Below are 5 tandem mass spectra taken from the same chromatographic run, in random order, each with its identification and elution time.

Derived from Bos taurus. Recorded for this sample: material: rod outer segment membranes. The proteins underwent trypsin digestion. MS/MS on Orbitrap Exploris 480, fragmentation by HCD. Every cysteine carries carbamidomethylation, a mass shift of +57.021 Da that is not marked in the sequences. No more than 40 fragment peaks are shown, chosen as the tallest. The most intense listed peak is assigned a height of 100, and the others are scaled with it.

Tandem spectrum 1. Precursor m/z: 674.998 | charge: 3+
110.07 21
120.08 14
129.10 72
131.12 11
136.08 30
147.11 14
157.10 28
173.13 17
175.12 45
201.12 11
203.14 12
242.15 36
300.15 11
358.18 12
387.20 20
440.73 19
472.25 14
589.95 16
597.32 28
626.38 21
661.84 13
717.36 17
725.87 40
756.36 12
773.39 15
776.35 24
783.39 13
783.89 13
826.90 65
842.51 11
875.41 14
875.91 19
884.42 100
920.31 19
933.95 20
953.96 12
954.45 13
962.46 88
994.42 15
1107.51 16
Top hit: VGVDSDQEHLGIPESERR (0.99)
Fragment annotation: y15++ (884.42); y17++ (962.46); a2 (129.10); y14++ (826.90); y1 (175.12); y12++ (725.87); b2 (157.10); y10++ (597.32); immonium H (110.07); y16++ (933.95); y6++ (387.20); y15-NH3++ (875.91); y12-NH3++ (717.36); y15+++ (589.95); y6 (773.39); y8++ (472.25); y15-H2O++ (875.41); y11++ (661.84); y13++ isotope (783.89); y13++ (783.39); y6-NH3 (756.36)
RT (min): 53.5

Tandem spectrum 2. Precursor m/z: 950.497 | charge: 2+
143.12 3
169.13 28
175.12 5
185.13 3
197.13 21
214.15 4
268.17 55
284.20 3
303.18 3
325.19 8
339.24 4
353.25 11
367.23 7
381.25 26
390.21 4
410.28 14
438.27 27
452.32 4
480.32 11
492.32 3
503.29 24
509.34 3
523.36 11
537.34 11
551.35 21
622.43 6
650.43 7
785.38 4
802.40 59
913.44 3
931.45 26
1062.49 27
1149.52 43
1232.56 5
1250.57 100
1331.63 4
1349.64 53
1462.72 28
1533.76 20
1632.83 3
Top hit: GLPVALVTSMEPSDLSGAR (0.99)
Fragment annotation: y12 (1250.57); y8 (802.40); b3 (268.17); y13 (1349.64); y11 (1149.52); y14 (1462.72); int. PV-CO (169.13); b5 (438.27); y10 (1062.49); int. LPVA (381.25); y9 (931.45); y5 (503.29); b6 (551.35); int. PV (197.13); y15 (1533.76); a5 (410.28); a6 (523.36); int. PVALV (480.32); b4 (367.23); b7 (650.43); a7 (622.43); y1 (175.12); y12-H2O (1232.56); y8-NH3 (785.38); a4 (339.24); y4 (390.21); y13-H2O (1331.63); y9-H2O (913.44); a2 (143.12); int. VAL (284.20); y3 (303.18); y16 (1632.83); int. AL (185.13)
RT (min): 115.6

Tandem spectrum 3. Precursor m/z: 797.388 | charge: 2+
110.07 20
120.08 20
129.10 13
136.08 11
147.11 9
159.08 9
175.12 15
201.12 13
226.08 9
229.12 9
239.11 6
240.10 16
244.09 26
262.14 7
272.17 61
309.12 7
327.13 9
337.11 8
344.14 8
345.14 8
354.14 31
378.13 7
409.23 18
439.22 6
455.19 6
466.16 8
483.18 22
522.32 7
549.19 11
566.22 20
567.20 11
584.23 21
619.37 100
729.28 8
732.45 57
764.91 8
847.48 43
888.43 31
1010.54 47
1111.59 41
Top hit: (-17.03)-QQNETYDLPLHPR (0.99)
Fragment annotation: y5 (619.37); y2 (272.17); y6 (732.45); y8 (1010.54); y7 (847.48); y9 (1111.59); b3 (354.14); int. NE (244.09); b4 (483.18); b5 (584.23); b5-H2O (566.22); immonium H (110.07); y3 (409.23); b2 (240.10); y1 (175.12); int. DL-CO (201.12); immonium Y (136.08); b5-NH3 (567.20); int. NET-H2O (327.13); int. DL (229.12); int. NE-H2O (226.08); b3-NH3 (337.11); b6-H2O (729.28); int. NET (345.14); b4-NH3 (466.16); y4 (522.32); a4 (455.19)
RT (min): 74.2

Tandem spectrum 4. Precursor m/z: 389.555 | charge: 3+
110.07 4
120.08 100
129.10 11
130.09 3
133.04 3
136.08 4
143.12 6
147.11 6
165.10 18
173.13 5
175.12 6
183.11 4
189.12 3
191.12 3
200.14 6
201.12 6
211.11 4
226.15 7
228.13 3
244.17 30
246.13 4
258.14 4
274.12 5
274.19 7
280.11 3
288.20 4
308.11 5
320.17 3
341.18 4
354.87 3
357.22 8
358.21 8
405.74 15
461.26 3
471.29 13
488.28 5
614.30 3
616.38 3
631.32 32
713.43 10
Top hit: NLEPPKAEIR (0.99)
Fragment annotation: y7++ (405.74); y6 (713.43); y6++ (357.22); a2 (200.14); y1 (175.12); y4 (488.28); y2 (288.20); b2-NH3 (211.11); y8-H2O++ (461.26); b2 (228.13); y5 (616.38)
RT (min): 46.8

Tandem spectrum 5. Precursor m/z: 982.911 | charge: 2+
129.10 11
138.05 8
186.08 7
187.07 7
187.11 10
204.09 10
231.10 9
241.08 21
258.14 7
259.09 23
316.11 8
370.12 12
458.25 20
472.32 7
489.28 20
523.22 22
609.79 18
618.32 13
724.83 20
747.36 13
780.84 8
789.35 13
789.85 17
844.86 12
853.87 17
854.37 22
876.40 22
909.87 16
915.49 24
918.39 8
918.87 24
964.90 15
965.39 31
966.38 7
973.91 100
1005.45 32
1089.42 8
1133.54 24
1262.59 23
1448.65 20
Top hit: EEEEGEEKEEEEGREK (0.99)
Fragment annotation: precursor-H2O++ (973.91); y8 (1005.45); y9 (1133.54); b2 (259.09); y10 (1262.59); y7 (876.40); y14++ isotope (854.37); b2-H2O (241.08); y12 (1448.65); y4 (489.28); y12++ (724.83); y14++ (853.87); y13++ isotope (789.85); b15++ (909.87); y13++ (789.35); y5 (618.32); y6 (747.36); b3-H2O (370.12); y14-H2O++ (844.86); y1-H2O (129.10); a2 (231.10); int. EEG (316.11); b9 (1089.42); y15++ (918.39); y13-NH3++ (780.84); int. EG (187.07); y2-H2O (258.14)
RT (min): 15.3